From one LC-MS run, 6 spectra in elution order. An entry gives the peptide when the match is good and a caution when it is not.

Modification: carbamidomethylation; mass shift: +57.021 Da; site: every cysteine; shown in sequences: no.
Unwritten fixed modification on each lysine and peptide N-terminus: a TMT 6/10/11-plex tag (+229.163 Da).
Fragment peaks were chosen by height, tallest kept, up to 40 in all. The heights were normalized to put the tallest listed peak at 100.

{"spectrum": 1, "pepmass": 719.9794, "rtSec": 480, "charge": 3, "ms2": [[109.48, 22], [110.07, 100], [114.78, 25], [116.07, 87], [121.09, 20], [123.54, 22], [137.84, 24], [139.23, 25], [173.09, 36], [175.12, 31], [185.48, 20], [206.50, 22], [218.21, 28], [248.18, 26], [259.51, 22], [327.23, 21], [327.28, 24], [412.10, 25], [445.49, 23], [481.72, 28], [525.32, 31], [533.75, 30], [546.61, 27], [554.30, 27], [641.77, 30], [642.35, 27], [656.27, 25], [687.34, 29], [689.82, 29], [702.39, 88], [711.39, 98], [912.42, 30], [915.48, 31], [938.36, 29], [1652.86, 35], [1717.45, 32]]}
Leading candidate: no confident match

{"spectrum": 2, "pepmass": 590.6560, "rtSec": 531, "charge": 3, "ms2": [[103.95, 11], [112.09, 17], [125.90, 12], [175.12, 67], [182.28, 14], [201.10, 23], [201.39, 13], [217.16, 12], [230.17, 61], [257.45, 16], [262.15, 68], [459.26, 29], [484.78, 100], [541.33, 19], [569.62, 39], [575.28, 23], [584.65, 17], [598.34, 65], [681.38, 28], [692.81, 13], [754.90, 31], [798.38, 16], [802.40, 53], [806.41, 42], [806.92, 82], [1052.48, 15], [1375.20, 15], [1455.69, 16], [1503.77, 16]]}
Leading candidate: HKEDLNPSESR, fairly confident, 85%
Chemical formula: C69[13C]8H126N20[15N]2O25
Precursor error: -0.7 ppm
Interpreted peaks: 484.78 b4++ | 262.15 y2 | 175.12 y1 | 598.34 b6++ | 230.17 cleaved tag | 802.40 y7 | 754.90 b9++ | 681.38 b8-H2O++ | 575.28 y5 | 541.33 b5++ | 584.65 p-H2O+++ | 112.09 immonium R-NH3

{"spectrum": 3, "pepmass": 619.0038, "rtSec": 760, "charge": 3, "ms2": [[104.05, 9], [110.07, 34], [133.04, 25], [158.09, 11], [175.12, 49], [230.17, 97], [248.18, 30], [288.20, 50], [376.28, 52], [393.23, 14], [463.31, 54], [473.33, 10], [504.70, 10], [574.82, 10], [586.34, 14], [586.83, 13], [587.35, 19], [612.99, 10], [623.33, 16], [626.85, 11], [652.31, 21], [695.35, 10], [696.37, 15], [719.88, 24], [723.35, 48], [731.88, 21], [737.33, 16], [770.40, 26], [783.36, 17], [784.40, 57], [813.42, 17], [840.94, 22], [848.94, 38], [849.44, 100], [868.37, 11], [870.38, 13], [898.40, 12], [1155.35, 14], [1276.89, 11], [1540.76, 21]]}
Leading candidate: YAGGETSKGEELR, fairly confident, 95%
Chemical formula: C74[13C]8H133N19[15N]2O27
Precursor error: +0.4 ppm
Interpreted peaks: 230.17 cleaved tag | 784.40 b11++ | 288.20 y2 | 175.12 y1 | 719.88 b10++ | 840.94 b12++ | 731.88 y12++ | 696.37 y11++ | 393.23 b1 | 158.09 y1-NH3 | 626.85 b8++ | 612.99 p-H2O+++ | 574.82 y8++

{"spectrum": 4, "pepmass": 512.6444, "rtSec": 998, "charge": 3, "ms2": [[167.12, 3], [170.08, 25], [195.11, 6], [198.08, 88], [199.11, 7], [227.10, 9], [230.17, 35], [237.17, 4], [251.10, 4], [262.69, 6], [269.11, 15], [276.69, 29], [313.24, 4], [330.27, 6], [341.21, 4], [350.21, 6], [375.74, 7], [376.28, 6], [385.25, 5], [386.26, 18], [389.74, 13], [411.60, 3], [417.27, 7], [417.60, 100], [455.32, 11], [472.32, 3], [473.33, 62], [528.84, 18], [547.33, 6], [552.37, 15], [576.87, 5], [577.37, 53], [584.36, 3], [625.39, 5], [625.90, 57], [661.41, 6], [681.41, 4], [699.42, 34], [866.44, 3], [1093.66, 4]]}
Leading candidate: unidentified

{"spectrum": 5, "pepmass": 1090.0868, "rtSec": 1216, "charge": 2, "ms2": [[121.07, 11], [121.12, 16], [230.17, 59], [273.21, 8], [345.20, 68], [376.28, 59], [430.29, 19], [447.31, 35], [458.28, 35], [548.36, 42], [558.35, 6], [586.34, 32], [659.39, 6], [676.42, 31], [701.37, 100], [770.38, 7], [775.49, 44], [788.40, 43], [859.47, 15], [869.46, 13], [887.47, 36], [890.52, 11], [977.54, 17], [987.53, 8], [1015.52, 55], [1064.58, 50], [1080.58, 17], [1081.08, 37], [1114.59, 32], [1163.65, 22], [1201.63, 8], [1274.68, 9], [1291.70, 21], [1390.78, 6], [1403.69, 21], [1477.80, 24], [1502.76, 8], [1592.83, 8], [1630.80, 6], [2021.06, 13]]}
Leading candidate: none found

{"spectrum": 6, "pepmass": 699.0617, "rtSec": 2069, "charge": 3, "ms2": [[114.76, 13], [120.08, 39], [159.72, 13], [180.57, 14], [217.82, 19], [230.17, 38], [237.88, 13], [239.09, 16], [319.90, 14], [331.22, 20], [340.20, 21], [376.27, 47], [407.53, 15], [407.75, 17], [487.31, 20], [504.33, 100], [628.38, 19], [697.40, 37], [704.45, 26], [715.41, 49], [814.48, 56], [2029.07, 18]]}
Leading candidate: TPLSSVLSDFDSIQK, confident, 99%
Chemical formula: C88[13C]8H157N19[15N]2O30
Precursor error: +0.9 ppm
Interpreted peaks: 504.33 y2 | 814.48 b6 | 715.41 b5 | 376.27 y1 | 120.08 immonium F | 230.17 cleaved tag | 697.40 b5-H2O | 704.45 y4 | 331.22 b1 | 487.31 y2-NH3 | 628.38 b4

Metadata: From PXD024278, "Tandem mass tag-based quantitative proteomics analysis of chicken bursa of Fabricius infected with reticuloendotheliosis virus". The sample material stems from Gallus gallus. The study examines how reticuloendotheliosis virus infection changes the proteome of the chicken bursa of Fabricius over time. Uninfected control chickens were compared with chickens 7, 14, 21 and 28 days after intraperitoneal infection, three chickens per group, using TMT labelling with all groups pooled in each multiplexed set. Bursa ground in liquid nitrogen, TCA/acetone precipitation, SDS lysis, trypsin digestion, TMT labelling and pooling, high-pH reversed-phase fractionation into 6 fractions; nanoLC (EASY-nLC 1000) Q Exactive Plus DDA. Conditions of this sample: strain: specific-pathogen-free chicken; material: bursa of Fabricius; fraction: 5. enzyme=trypsin. Peptides were fragmented with HCD and the spectra were recorded on Q Exactive Plus.